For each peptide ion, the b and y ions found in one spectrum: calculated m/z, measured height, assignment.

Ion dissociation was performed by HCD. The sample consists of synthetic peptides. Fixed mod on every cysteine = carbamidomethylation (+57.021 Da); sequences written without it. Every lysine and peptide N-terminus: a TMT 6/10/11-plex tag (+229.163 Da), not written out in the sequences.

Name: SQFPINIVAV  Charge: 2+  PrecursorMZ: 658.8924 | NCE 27
118.086;4 "y1"
189.123;14 "y2"
288.192;8 "y3"
445.261;6 "b2"
592.329;57 "b3"
802.466;31 "b5"
916.509;100 "b6"
1029.593;37 "b7"
1128.661;8 "b8"

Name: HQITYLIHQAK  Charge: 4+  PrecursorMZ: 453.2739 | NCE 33
184.118;12 "b1^2"
224.160;3 "y2^2"
248.147;79 "b2^2"
288.189;2 "y3^2"
304.690;13 "b3^2"
355.213;18 "b4^2"
356.719;75 "y4^2"
367.229;100 "b1"
376.276;52 "y1"
412.575;3 "b8^3"
413.261;19 "y5^2"
436.745;14 "b5^2"
439.269;2 "y9^3"
447.313;91 "y2"
455.261;2 "b9^3"
469.803;20 "y6^2"
493.287;10 "b6^2"
495.288;78 "b2"
549.829;2 "b7^2"
551.335;25 "y7^2"
575.371;68 "y3"
601.858;37 "y8^2"
608.372;7 "b3"
658.400;6 "y9^2"
709.419;6 "b4"
712.430;32 "y4"
825.514;6 "y5"
872.483;6 "b5"
938.598;2 "y6"
985.567;5 "b6"
1098.651;3 "b7"

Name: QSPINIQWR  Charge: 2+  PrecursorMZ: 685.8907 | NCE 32
175.119;82 "y1"
358.229;81 "b1"
361.198;12 "y2"
445.261;63 "b2"
489.257;11 "y3"
507.280;2 "y8^2"
542.314;3 "b3"
602.341;9 "y4"
655.398;29 "b4"
716.384;10 "y5"
769.441;70 "b5"
829.468;5 "y6"
882.525;44 "b6"
926.521;82 "y7"
1010.583;58 "b7"
1013.553;100 "y8"